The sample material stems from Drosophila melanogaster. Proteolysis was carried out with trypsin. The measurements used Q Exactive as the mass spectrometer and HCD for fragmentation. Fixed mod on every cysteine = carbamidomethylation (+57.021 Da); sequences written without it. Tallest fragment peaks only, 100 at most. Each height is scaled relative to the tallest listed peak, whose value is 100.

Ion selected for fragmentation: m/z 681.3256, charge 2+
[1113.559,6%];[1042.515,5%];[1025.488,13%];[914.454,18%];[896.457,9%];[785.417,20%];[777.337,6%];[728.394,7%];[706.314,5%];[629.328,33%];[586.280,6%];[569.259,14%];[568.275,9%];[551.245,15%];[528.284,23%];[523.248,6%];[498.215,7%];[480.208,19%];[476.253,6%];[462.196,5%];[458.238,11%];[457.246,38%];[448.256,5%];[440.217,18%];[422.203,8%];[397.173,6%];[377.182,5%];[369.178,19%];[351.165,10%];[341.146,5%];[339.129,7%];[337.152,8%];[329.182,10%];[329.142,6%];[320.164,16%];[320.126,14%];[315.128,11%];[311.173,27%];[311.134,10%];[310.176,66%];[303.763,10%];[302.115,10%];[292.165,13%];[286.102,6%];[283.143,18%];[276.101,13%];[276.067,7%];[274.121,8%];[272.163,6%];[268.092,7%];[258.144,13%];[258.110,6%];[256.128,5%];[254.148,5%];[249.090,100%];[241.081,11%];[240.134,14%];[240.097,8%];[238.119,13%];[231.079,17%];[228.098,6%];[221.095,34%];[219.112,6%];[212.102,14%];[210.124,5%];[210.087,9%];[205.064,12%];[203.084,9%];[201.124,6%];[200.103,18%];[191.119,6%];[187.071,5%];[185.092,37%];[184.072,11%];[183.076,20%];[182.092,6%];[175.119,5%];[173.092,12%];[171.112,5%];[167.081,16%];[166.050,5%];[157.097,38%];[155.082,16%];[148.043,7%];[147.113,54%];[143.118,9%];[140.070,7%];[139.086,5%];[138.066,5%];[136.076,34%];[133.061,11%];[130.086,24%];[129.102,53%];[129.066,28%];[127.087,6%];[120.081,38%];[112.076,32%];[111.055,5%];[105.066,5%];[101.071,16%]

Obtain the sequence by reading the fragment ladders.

The 2+ precursor at m/z 681.3256 corresponds to a neutral mass of 1360.637 Da.

y ions: C-terminus first, starting mass water plus a proton (19.018):
y1 147.113: +128.095 = K
y2 310.176: +163.063 = Y
y3 457.246: +147.070 = F
y4 528.284: +71.038 = A
y5 629.328: +101.044 = T
y6 728.394: +99.066 = V
y7 785.417: +57.023 = G
y8 914.454: +129.037 = E
y9 1042.515: +128.061 = Q
y10 1113.559: +71.044 = A
Subtract the last y ion from the whole peptide (MH+): 248.08 = a gap (could be M(+15.99) + T, in either order)

The b series goes from the N-terminus, and its starting value is a proton (1.007):
b2 249.090: +248.083 = a gap (could be M(+15.99) + T, in either order)
b3 320.126: +71.036 = A

So far the sequence reads [gap 248.083]AQEGVTAFYK, with masses in place of the unread parts.

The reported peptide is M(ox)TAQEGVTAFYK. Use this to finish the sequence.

- M(ox)T: calculated 248.083, observed 248.083
Whole peptide: calculated 1360.633 Da, measured 1360.637.

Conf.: almost certain
Assigned peaks:
249.090 → b2+
310.176 → y2+
147.113 → y1+
129.102 → y1-H2O+
457.246 → y3+
120.081 → Imm-F
185.092 → b2-CH4SO+
136.076 → Imm-Y
221.095 → a2+
629.328 → y5+
130.086 → y1-NH3+
528.284 → y4+
785.417 → y7+
440.217 → y3-NH3+
914.454 → y8+
231.079 → b2-H2O+
101.071 → Imm-Q
320.126 → b3+
240.134 → int. GVT-H2O
1025.488 → y9-NH3+
292.165 → y2-H2O+
258.144 → int. GVT
315.128 → int. QEG
311.134 → int. AQE-H2O
302.115 → b3-H2O+
329.182 → int. GVTA
896.457 → y8-H2O+
728.394 → y6+
1113.559 → y10+
329.142 → int. AQE
1042.515 → y9+
256.128 → b3-CH4SO+